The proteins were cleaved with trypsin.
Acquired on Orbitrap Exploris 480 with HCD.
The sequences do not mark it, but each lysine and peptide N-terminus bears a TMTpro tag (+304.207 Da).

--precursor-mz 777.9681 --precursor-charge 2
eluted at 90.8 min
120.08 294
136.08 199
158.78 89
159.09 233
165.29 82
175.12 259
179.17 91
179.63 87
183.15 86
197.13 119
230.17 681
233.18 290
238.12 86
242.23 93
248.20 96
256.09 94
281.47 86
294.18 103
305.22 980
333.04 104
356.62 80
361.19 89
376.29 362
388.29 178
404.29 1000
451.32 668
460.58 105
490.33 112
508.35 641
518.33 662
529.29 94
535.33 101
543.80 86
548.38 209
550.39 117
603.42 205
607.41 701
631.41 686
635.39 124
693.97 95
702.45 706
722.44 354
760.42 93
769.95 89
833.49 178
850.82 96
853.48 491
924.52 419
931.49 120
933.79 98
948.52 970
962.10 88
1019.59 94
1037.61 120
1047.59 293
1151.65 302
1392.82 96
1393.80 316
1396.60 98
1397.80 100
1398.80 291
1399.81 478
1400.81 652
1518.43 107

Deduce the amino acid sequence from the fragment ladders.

A precursor at m/z 777.9681 with charge 2+ means a neutral mass of 1553.922 Da.

y ladder from the C-terminus, baseline water + proton = 19.018:
y1 451.32: +432.30 = K(+304.21)
y2 508.35: +57.03 = G
y3 607.41: +99.06 = V
y4 722.44: +115.03 = D
y5 853.48: +131.04 = M
y6 924.52: +71.04 = A
y7 1037.61: +113.09 = L/I
y8 1151.65: +114.04 = N
Remainder from the last y ion to MH+: 403.28 = V with the terminal +304.21

b ladder, read from the N-terminal end, beginning with a proton (1.007):
b1 404.29: +403.28 = V with the terminal +304.21
b2 518.33: +114.04 = N
b3 631.41: +113.08 = L/I
b4 702.45: +71.04 = A
b5 833.49: +131.04 = M
b6 948.52: +115.03 = D
b7 1047.59: +99.07 = V
From the final b ion to the full peptide (MH+, water subtracted): 489.33 = perhaps G + K(+304.21) (order unknown)

VNLAMDVGK matches; calculated mass 1553.910 Da. Telling L from I takes more than these masses.

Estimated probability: 0.99
Peak annotations:
y1: 451.32
y2: 508.35
y3: 607.41
y4: 722.44
y5: 853.48
y6: 924.52
y7: 1037.61
y8: 1151.65
b1: 404.29
b2: 518.33
b3: 631.41
b4: 702.45
b5: 833.49
b6: 948.52
b7: 1047.59
y7-H2O: 1019.59
b6-NH3: 931.49
a1: 376.29
a2: 490.33
a3: 603.42
tag ion: 305.22